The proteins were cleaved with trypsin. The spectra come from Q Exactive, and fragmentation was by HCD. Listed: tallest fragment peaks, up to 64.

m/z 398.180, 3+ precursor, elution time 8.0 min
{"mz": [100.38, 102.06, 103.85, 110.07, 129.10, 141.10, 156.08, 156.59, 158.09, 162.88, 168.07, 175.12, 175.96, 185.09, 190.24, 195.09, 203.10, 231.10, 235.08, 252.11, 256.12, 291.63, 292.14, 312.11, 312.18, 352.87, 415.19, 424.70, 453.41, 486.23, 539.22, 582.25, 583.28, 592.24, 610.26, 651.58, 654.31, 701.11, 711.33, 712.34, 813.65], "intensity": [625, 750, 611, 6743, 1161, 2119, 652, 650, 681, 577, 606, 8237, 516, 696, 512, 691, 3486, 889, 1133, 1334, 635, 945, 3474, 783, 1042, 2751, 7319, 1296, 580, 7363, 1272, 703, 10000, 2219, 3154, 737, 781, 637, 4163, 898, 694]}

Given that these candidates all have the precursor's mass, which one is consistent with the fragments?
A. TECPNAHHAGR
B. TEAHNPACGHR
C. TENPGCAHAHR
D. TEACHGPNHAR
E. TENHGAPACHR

Answer: E
Matching b and y ions: 2 for A, 4 for B, 5 for C, 2 for D and 13 for E.

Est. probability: 99%
Peaks accounted for:
583.28  y5
175.12  y1
486.23  y4
415.19  y3
110.07  imm(H)
711.33  y7
203.10  a2
292.14  y5++
610.26  b6
592.24  b6-H2O
252.11  internal NH
424.70  y8++
539.22  b5
312.18  y2
231.10  b2
654.31  y6
102.06  imm(E)
195.09  internal HG
158.09  y1-NH3
156.59  y2++